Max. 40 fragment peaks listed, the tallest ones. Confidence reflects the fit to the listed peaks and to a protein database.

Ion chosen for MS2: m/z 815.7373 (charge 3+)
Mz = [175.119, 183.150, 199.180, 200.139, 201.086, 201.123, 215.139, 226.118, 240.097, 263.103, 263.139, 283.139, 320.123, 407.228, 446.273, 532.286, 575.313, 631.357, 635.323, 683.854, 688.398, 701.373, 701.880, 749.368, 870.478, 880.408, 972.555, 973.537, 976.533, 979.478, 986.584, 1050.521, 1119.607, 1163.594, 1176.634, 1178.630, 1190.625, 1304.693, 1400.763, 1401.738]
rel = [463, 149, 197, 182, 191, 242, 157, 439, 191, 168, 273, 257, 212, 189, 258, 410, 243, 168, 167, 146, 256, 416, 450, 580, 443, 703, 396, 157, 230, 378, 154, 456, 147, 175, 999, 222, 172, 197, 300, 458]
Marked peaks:
mz,ion
175.12,y(1)
226.12,b(3)-H2O
283.14,internal-GPQ
635.32,y(5)
749.37,y(6)
880.41,y(7)
979.48,y(8)
1050.52,y(9)
1163.59,y(10)
Call: SVGPQWELEQQLAVMNAQFNR [probable, 90%]
Modified residues: none
Formula: C107H165N31O33S
Monoisotopic mass: 2444.1907 Da
Bond coverage: 7 of 20
Measured neutral mass: 2444.190 Da
Residues whose order the peaks leave open: S1-Q11, A17-N20

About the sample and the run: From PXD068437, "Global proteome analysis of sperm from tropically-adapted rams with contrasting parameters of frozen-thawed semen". Origin (species): Ovis aries. Label-free shotgun proteomics of sperm from tropically adapted hair rams classified as high or low semen freezability based on the loss of post-thaw motility. Each ram contributed two pooled sperm samples, from odd- and even-numbered collection days, each run in technical duplicate. The aim was to find proteins linked to sperm cryotolerance. Conditions of this sample: strain: hair sheep. Cleaved with trypsin. MS/MS acquired on Q Exactive Plus.